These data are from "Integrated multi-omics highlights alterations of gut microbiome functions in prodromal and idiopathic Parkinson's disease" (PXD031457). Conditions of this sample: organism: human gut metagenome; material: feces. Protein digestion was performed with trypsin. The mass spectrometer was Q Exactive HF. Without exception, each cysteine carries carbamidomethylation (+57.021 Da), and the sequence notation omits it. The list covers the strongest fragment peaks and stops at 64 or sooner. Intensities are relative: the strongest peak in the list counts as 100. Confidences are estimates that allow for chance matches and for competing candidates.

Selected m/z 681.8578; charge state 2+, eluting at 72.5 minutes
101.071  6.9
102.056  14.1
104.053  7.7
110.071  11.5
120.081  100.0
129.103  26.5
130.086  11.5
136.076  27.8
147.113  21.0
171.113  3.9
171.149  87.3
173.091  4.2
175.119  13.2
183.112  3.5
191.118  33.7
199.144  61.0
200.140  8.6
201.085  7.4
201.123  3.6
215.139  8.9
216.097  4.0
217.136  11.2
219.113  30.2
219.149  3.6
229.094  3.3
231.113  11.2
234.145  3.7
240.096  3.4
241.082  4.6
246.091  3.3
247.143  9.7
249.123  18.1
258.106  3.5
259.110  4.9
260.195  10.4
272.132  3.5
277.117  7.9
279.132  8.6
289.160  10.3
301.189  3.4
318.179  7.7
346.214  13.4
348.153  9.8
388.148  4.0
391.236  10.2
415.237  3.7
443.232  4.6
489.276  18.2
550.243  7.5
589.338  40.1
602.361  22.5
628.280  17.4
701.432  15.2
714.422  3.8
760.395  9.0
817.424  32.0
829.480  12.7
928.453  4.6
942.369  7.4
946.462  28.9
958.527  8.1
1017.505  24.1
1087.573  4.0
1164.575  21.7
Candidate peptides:
1. VVFAEGGNPTMLK (confident)
Mods: none
Chemical formula: C61H99N15O18S
Precursor mass error: -0.2 ppm
Explained intensity: 68%
Neutral mass: 1361.701 Da
Stretches of unproven order: G7-N8, P9-T10
Fragment assignments:
101.071  6.9 (unknown)
102.056  14.1 (immonium E)
104.053  7.7 (immonium M)
110.071  11.5 (unknown)
120.081  100.0 (immonium F)
129.103  26.5 (y1-H2O)
130.086  11.5 (y1-NH3)
136.076  27.8 (unknown)
147.113  21.0 (y1)
171.113  3.9 (unknown)
171.149  87.3 (a2)
173.091  4.2 (internal AE-CO)
175.119  13.2 (unknown)
183.112  3.5 (unknown)
191.118  33.7 (internal FA-CO)
199.144  61.0 (b2)
200.140  8.6 (unknown)
201.085  7.4 (internal AE)
201.123  3.6 (unknown)
215.139  8.9 (unknown)
216.097  4.0 (unknown)
217.136  11.2 (unknown)
219.113  30.2 (internal FA)
219.149  3.6 (internal VF-CO)
229.094  3.3 (internal GGN)
231.113  11.2 (unknown)
234.145  3.7 (unknown)
240.096  3.4 (internal AEG-H2O)
241.082  4.6 (unknown)
246.091  3.3 (unknown)
247.143  9.7 (internal VF)
249.123  18.1 (unknown)
258.106  3.5 (internal AEG)
259.110  4.9 (unknown)
260.195  10.4 (y2)
272.132  3.5 (unknown)
277.117  7.9 (unknown)
279.132  8.6 (unknown)
289.160  10.3 (unknown)
301.189  3.4 (unknown)
318.179  7.7 (internal VFA)
346.214  13.4 (b3)
348.153  9.8 (internal FAE)
388.148  4.0 (unknown)
391.236  10.2 (y3)
415.237  3.7 (unknown)
443.232  4.6 (internal PTML)
489.276  18.2 (unknown)
550.243  7.5 (unknown)
589.338  40.1 (y5)
602.361  22.5 (unknown)
628.280  17.4 (unknown)
701.432  15.2 (unknown)
714.422  3.8 (unknown)
760.395  9.0 (y7)
817.424  32.0 (y8)
829.480  12.7 (unknown)
928.453  4.6 (y9-H2O)
942.369  7.4 (unknown)
946.462  28.9 (y9)
958.527  8.1 (unknown)
1017.505  24.1 (y10)
1087.573  4.0 (unknown)
1164.575  21.7 (y11)